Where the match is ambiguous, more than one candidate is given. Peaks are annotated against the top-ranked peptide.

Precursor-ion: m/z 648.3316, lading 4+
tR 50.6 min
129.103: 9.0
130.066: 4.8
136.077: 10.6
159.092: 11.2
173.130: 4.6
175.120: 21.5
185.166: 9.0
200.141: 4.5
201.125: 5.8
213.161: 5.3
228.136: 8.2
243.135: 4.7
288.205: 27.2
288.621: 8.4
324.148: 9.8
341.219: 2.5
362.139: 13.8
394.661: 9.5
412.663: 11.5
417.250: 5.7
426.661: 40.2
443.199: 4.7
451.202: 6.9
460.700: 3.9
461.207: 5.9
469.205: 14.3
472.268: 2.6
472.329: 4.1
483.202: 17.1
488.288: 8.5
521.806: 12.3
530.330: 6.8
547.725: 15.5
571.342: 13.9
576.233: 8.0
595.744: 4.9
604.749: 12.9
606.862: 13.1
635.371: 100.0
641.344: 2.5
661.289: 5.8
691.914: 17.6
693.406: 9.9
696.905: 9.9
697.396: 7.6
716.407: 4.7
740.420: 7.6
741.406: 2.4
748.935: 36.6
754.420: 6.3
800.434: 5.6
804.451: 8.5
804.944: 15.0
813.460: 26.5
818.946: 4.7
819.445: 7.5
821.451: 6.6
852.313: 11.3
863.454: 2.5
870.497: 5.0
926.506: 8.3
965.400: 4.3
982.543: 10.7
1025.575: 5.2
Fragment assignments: 159.092 immonium W; 175.120 y1+; 200.141 int. NL-CO; 228.136 int. NL; 243.135 int. EL; 288.205 y2+; 288.621 b4++; 324.148 b2+; 341.219 int. LGAV; 362.139 b5++; 417.250 y3+; 426.661 b6++; 443.199 b3-H2O+; 461.207 b3+; 472.268 y8++; 483.202 b7++; 488.288 y4+; 521.806 y9++; 547.725 b8++; 571.342 y10++; 576.233 b4+; 595.744 b9-H2O++; 604.749 b9++; 606.862 y11++; 635.371 y12++; 661.289 b10++; 691.914 y13++; 740.420 y14-NH3++; 748.935 y14++; 804.451 y15-H2O++; 804.944 y15-NH3++; 813.460 y15++; 852.313 b6+; 926.506 y8-NH3+; 965.400 b7+; 1025.575 y9-NH3+
Ranked matches:
* HWHDM[+15.9949]ELQ[+0.9840]NLGAVVGRLEAELR	very high, 98%
PTMs: oxidation on M5 and deamidation on Q8
Molecular formula: C112H176N34O35S
Theoretical neutral mass: 2589.2758 Da
Protein: Phakinin (BFSP2, Q13515)
Order taken from the database: H1-W2, G15-E18

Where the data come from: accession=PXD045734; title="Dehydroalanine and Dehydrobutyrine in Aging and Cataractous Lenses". The sample was obtained from Homo sapiens. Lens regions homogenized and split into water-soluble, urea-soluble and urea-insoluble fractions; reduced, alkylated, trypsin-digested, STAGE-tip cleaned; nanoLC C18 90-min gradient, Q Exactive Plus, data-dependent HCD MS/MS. The sample: material: lens fiber cells; extract: urea-insoluble fraction. Digestion enzyme: trypsin. Dissociation method: HCD.